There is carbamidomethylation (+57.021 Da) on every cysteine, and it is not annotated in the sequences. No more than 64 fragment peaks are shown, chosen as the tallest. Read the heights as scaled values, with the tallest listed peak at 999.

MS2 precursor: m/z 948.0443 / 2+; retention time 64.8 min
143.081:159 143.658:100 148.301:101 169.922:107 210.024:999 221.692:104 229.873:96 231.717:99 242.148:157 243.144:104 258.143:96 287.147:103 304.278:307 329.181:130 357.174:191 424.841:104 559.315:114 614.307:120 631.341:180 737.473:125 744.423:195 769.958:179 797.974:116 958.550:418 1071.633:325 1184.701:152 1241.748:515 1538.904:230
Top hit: AAVDPSLGLLTLLQDLQK (highly likely)
Molecular formula: C85H147N21O27
Calculated mass: 1894.0775 Da
Species: Toxoplasma gondii
Observed mass: 1894.074 Da
Peak annotations: 1241.748 [y(11)] | 958.550 [y(8)] | 1071.633 [y(9)] | 1538.904 [y(14)] | 744.423 [y(6)] | 357.174 [b(4)] | 631.341 [y(5)] | 769.958 [y(14)++] | 143.081 [b(2)] | 242.148 [b(3)] | 329.181 [a(4)] | 614.307 [y(5)-NH3] | 258.143 [y(2)-NH3]

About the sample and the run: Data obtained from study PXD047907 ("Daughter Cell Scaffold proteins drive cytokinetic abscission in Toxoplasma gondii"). Organism of origin: Toxoplasma gondii GT1. enzyme=trypsin. Spectra from Q Exactive.